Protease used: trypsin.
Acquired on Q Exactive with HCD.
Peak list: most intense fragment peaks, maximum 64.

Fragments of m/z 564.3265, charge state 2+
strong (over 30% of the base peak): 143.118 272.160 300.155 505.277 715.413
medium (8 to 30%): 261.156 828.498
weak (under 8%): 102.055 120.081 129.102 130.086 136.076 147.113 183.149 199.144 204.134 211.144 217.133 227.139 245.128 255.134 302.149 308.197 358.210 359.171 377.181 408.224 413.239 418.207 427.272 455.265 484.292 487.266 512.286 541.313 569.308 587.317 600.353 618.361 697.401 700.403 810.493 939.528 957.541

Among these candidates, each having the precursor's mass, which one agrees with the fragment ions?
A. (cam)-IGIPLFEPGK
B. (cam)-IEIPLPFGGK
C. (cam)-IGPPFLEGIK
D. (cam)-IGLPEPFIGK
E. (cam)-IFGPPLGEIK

Option B. b and y ions matched to peaks: 3 for A, 12 for B, 3 for C, 3 for D and 3 for E.

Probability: 85%
Identified fragments: 143.12 [a1] | 505.28 [y5] | 300.16 [b2] | 715.41 [y7] | 272.16 [a2] | 828.50 [y8] | 261.16 [y3] | 618.36 [y6] | 211.14 [int. IP] | 408.22 [y4] | 217.13 [int. PF-CO] | 183.15 [int. IP-CO] | 129.10 [y1-H2O] | 302.15 [int. PFG] | 957.54 [y9] | 245.13 [int. PF] | 359.17 [int. PFGG] | 413.24 [b3] | 120.08 [immonium F] | 358.21 [y7++] | 512.29 [int. PLPFG] | 147.11 [y1] | 939.53 [y9-H2O] | 204.13 [y2] | 455.27 [int. PLPF] | 308.20 [int. PLP] | 569.31 [int. PLPFGG] | 102.06 [immonium E] | 130.09 [y1-NH3]